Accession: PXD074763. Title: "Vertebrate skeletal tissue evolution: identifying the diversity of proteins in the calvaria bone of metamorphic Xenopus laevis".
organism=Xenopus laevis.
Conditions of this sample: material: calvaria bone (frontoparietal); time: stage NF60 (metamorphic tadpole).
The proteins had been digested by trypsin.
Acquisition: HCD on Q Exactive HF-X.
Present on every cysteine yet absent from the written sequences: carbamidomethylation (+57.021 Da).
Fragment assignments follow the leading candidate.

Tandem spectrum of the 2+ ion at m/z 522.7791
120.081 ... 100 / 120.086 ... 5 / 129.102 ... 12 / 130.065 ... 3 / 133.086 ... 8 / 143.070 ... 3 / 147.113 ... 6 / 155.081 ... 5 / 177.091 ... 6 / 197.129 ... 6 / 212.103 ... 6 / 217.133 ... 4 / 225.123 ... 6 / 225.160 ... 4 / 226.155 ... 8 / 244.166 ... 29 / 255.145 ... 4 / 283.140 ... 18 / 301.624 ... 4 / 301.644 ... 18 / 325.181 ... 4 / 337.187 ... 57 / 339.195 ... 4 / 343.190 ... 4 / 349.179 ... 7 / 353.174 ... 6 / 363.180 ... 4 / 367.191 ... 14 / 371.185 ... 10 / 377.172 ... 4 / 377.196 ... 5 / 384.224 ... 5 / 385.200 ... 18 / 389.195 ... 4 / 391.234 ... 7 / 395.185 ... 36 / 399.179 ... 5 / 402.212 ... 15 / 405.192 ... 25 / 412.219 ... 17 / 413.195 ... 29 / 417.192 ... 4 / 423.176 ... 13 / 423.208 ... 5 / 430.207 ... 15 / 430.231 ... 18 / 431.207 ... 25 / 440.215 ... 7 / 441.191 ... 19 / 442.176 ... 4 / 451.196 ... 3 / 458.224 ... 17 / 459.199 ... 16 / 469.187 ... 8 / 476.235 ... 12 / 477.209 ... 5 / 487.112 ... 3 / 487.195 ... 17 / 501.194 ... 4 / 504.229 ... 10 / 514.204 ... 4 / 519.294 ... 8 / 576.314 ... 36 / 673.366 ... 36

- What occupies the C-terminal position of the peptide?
  Lysine (K).

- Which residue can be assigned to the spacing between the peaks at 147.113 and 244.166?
  The residue matching the gap of 97.053 is proline (P), residue mass 97.053.

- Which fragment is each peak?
  147.113 -> y1+ +K, 244.166 -> y2+ +P, 391.234 -> y3+ +F, 519.294 -> y5+ +GA, 576.314 -> y6+ +G, 673.366 -> y7+ +P, 337.187 -> y7++, 225.123 -> b2+ +(pyro)-QL, 129.102 -> y1-H2O+, 226.155 -> y2-H2O+, 402.212 -> y8-NH3++, 197.129 -> a2+, 212.103 -> int. PGG, 283.140 -> int. PGGA, 430.207 -> int. PGGAF, 120.081 -> F immonium

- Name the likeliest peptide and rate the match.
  {"(pyro)-QLFPGGAFPK": "99%"}

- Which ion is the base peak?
  The ion at m/z 120.081 is F immonium, corresponding to the immonium ion of phenylalanine.

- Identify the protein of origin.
  Collagen alpha-1(XI) chain isoform X5 (col11a1.L, A0A8J1MXJ6), residues 91 to 100 (shared; other genes: 1).